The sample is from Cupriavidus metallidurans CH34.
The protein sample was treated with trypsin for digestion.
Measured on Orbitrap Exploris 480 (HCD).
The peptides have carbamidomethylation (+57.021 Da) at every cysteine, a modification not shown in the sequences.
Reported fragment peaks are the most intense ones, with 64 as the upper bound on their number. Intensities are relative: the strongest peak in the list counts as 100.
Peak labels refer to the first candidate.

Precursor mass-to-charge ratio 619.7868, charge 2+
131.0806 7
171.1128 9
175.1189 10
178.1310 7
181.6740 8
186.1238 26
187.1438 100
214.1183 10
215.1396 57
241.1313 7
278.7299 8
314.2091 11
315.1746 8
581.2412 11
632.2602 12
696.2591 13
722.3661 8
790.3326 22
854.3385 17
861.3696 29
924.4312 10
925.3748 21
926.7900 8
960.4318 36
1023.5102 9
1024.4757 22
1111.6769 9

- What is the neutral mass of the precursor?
  Take the m/z, subtract 1.00728, multiply what remains by 2, and you get 1237.559 Da.

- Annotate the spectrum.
  y(1)+ = 175.1189, y(5)+ = 581.2412, y(6)+ = 696.2591, y(8)+ = 854.3385, y(9)+ = 925.3748, b(2)+ = 215.1396, b(3)+ = 314.2091, y(8)-CH4SO+ = 790.3326, y(9)-CH4SO+ = 861.3696, a(2)+ = 187.1438, internal-VA = 171.1128

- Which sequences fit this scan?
  1) TIVASADSDM(ox)GR [almost certain]

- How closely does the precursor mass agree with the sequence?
  Calculated m/z: 619.7877; error: -1.5 ppm.

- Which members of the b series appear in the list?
  b2 and b3.

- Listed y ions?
  y1, y5, y6, y8 and y9.